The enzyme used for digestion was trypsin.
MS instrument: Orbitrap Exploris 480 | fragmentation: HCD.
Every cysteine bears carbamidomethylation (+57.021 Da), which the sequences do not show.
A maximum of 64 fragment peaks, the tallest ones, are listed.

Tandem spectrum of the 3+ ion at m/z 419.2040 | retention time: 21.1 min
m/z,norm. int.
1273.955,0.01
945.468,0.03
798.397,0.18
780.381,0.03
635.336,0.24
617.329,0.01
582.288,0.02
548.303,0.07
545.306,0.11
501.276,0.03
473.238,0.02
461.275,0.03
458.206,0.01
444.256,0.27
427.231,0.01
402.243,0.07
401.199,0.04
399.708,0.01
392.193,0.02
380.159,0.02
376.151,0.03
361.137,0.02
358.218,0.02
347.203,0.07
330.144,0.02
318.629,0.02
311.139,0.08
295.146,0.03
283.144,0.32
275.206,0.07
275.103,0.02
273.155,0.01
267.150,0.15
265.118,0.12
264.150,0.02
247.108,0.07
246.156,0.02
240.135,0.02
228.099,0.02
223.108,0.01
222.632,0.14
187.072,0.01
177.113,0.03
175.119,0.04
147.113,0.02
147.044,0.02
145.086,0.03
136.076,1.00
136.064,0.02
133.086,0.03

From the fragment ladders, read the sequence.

The precursor appears at m/z 419.2040 with charge 3+; its neutral mass is 1254.590 Da.

y ions read from the C-terminal end; the starting point is water plus a proton (19.018):
y1 147.113: +128.095 = K
y2 275.206: +128.093 = K
y(n) 461.275: +186.069 = a mass that would fit W, or A + D, or E + G
y(n) 548.303: +87.028 = S
y(n) 635.336: +87.033 = S
y(n) 798.397: +163.061 = Y
y(n) 945.468: +147.071 = F
Between the last y ion and the whole peptide (MH+): 310.13 = a mass that would fit F + Y

b series, read from the N-terminus, starting from a proton (1.007):
b2 311.139: +310.132 = a mass that would fit F + Y
b3 458.206: +147.067 = F

Partial sequence: (310.132 Da)FYSS(186.069 Da)KK.

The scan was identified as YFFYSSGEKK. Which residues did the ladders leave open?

YF accounts for the 310.132 gap (calc. 310.132).
GE accounts for the 186.069 gap (calc. 186.064).
The whole peptide comes to 1254.592 Da, against 1254.590 measured.

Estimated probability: 99%
What each peak is:
m/z 136.076: Y immonium
m/z 147.113: y1
m/z 187.072: internal GE
m/z 267.150: internal FF-CO
m/z 275.206: y2
m/z 283.144: a2
m/z 295.146: internal FF
m/z 311.139: b2
m/z 361.137: internal SSGE
m/z 399.708: y7²⁺
m/z 458.206: b3
m/z 461.275: y4
m/z 473.238: y8²⁺
m/z 548.303: y5
m/z 617.329: y6-H2O
m/z 635.336: y6
m/z 780.381: y7-H2O
m/z 798.397: y7
m/z 945.468: y8